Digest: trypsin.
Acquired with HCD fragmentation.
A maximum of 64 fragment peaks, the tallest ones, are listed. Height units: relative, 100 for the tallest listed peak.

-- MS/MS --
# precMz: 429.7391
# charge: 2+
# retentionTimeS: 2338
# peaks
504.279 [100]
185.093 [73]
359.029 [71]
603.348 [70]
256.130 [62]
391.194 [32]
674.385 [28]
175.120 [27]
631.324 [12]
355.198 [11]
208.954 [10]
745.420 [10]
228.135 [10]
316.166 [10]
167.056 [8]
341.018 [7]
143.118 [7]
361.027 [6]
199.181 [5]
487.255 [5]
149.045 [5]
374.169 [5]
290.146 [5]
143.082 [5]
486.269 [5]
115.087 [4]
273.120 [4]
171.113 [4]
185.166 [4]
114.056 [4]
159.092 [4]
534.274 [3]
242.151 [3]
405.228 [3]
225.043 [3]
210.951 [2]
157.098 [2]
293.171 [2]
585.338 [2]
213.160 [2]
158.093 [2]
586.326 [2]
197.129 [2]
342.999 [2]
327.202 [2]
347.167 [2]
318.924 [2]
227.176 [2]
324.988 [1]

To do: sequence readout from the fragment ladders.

For precursor m/z 429.7391 and charge 2+: neutral mass 857.464 Da.

The y series is read from the C-terminus and starts from water plus a proton (19.018):
y1 175.120: +156.102 = R
y2 290.146: +115.026 = D
y3 391.194: +101.048 = T
y4 504.279: +113.085 = L/I
y5 603.348: +99.069 = V
y6 674.385: +71.037 = A
y7 745.420: +71.035 = A
From the last y ion to the intact peptide (MH+): 113.05 = A with the terminal +42.01

The b ladder begins at 1.007 (a proton) and is read from the N-terminus:
b1 114.056: +113.049 = A with the terminal +42.01
b2 185.093: +71.037 = A
b3 256.130: +71.037 = A
b4 355.198: +99.068 = V

The peptide matched here is (+42.01)-AAAVLTDR; its mass is calculated as 857.461 Da. The masses do not tell L from I, so that choice is not read from the ladders.

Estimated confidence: confident, 99%
Ions assigned: 114.056 b1, 115.087 internal AA-28, 143.082 internal AA, 143.118 internal AV-28, 157.098 a2, 158.093 y1-17, 171.113 internal AV, 175.120 y1, 185.093 b2, 185.166 internal VL-28, 213.160 internal VL, 228.135 a3, 242.151 internal AAV, 256.130 b3, 273.120 y2-17, 290.146 y2, 293.171 y5-18^2+, 327.202 a4, 355.198 b4, 374.169 y3-17, 391.194 y3, 486.269 y4-18, 487.255 y4-17, 504.279 y4, 585.338 y5-18, 586.326 y5-17, 603.348 y5, 674.385 y6, 745.420 y7